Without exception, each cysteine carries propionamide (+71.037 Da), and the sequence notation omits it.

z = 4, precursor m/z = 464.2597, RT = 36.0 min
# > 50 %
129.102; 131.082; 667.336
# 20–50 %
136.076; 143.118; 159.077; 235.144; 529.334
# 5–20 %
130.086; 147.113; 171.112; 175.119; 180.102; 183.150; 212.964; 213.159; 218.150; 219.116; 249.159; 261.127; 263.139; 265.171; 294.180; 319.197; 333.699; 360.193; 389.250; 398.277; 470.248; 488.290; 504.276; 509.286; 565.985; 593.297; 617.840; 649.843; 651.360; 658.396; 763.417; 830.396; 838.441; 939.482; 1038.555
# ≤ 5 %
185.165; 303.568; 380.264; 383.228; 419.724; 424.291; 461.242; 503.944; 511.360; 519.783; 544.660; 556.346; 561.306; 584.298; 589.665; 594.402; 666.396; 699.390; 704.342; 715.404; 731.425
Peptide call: SAGIKVIM[Oxidation]VTGDHPITAK, very high
PTMs: oxidation on M8; Chemical formula: C81H140N22O25S; Precursor mass error: +0.9 ppm; Backbone bonds with an ion: 13 of 17; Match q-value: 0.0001; Precursor neutral mass: 1853.010 Da; Stretches of unproven order: G3-I4, K5-V6, G11-D12, P14-I15
Assignments:
* 129.102 = y1-18
* 130.086 = y1-17
* 131.082 = a2
* 143.118 = internal GI-28
* 147.113 = y1
* 159.077 = b2
* 171.112 = internal GI
* 185.165 = internal VI-28
* 213.159 = internal VI
* 218.150 = y2
* 261.127 = internal IM[Oxidation]
* 265.171 = y5^2
* 319.197 = y3
* 333.699 = y6^2
* 360.193 = internal VIM[Oxidation]
* 383.228 = internal PITA
* 398.277 = internal GIKV
* 419.724 = y8^2
* 461.242 = y9-18^2
* 470.248 = y9^2
* 488.290 = internal KVIM[Oxidation]
* 509.286 = y14^3
* 519.783 = y10^2
* 529.334 = y5
* 556.346 = b6
* 565.985 = y16^3
* 584.298 = y11-18^2
* 589.665 = y17^3
* 593.297 = y11^2
* 617.840 = y12-64^2
* 649.843 = y12^2
* 666.396 = y6
* 731.425 = y14-64^2
* 763.417 = y14^2
* 838.441 = y8
* 939.482 = y9
* 1038.555 = y10

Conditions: The material is from Bos taurus. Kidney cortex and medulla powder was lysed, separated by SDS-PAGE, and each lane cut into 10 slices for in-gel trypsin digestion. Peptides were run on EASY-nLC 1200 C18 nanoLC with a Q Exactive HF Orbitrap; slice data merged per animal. Experimental condition: strain: German Holstein; material: kidney cortex and medulla; medium: total mixed ration, 15% crude protein. For digestion, trypsin was used. The instrument in this experiment was Q Exactive HF.